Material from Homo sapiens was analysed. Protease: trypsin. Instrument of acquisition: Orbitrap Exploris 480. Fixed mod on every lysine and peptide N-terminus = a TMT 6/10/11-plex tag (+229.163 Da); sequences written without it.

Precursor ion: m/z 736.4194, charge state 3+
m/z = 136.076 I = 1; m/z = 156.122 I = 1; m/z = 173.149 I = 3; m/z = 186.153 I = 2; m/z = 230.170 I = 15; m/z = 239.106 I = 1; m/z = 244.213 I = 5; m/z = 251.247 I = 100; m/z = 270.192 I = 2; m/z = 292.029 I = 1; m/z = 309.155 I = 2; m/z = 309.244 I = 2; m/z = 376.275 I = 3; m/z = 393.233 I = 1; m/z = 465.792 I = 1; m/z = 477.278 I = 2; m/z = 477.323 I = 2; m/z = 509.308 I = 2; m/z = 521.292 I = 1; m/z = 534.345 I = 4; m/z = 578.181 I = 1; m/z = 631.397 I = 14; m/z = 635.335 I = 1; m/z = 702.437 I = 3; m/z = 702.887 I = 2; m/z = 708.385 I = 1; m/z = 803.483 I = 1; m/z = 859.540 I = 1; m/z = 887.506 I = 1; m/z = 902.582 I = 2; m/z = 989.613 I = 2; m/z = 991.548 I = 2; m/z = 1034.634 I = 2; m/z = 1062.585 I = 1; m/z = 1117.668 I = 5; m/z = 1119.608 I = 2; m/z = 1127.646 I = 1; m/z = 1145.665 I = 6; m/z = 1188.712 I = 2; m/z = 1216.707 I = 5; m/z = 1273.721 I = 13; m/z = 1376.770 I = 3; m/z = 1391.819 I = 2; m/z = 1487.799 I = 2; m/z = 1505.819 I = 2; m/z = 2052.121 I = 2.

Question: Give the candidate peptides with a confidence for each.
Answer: TNKGASQAGMTAPGTK
Confidence: firm, 99%

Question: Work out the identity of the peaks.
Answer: 230.170 cleaved tag; 376.275 y1; 465.792 b5^2; 477.323 y2; 509.308 b6^2; 534.345 y3; 631.397 y4; 702.437 y5; 702.887 b10^2; 803.483 y6; 859.540 b4; 991.548 y8; 1062.585 y9; 1117.668 a7; 1145.665 b7; 1188.712 a8; 1216.707 b8; 1273.721 b9; 1487.799 b11-H2O; 1505.819 b11

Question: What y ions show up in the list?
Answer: y1, y2, y3, y4, y5, y6, y8 and y9.

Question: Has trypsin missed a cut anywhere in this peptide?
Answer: Number missed: 1, directly after K3.

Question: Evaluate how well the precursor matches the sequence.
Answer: The theoretical value, m/z 736.4189, yields a relative error of +0.7 ppm.

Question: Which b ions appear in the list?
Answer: b4, b5, b6, b7, b8, b9, b10 and b11.